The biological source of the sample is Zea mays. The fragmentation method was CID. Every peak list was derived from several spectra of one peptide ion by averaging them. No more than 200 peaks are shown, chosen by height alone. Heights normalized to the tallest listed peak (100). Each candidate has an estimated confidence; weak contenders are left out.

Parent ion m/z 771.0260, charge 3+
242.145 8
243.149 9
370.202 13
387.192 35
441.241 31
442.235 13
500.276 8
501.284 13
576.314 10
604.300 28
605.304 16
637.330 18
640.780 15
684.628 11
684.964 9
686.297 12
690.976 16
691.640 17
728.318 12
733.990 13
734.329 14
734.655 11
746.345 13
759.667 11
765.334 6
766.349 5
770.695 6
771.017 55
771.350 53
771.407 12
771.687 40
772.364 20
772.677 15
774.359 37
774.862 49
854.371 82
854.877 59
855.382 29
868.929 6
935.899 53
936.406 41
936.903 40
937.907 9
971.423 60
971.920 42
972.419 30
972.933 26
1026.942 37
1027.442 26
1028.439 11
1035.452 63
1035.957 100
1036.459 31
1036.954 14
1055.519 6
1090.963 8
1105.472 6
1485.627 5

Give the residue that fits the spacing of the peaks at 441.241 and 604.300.
Gap of 163.059 observed, consistent with residue mass 163.063 for tyrosine (Y).

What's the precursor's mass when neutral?
2310.056 Da, calculated as (m/z − 1.00728) × 3.

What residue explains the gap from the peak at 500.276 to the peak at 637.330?
That is a gap of 137.054, so it matches histidine (H) (residue mass 137.059).

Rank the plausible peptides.
LQQAYC[+57.0215]GPIGYEYMHIPDR
P(correct): 0.99

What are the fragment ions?
- b2, 242.145
- b3, 370.202
- y3, 387.192
- b4, 441.241
- y4, 500.276
- a5, 576.314
- b5, 604.300
- b5 M+1, 605.304
- y5, 637.330
- y10++, 640.780
- precursor-NH3+++, 765.334
- precursor+++, 771.017
- precursor+++ M+1, 771.350
- precursor+++ M+2, 771.687
- y13++, 774.359
- y13++ M+1, 774.862
- y14++, 854.371
- y14++ M+1, 854.877
- y14++ M+2, 855.382
- y15++, 935.899
- y15++ M+1, 936.406
- y15++ M+2, 936.903
- y16++, 971.423
- y16++ M+1, 971.920
- y16++ M+2, 972.419
- y16++ M+3, 972.933
- y17-NH3++, 1026.942
- y17-NH3++ M+1, 1027.442
- y17++, 1035.452
- y17++ M+1, 1035.957
- y17++ M+2, 1036.459
- y17++ M+3, 1036.954
- y18-NH3++, 1090.963

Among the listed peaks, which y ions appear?
y3, y4, y5, y10, y13, y14, y15, y16 and y17.

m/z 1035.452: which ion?
Peak m/z 1035.452 -> y17++: the last 17 residues (QAYCGPIGYEYMHIPDR), charge 2+.

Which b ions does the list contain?
b2, b3, b4 and b5.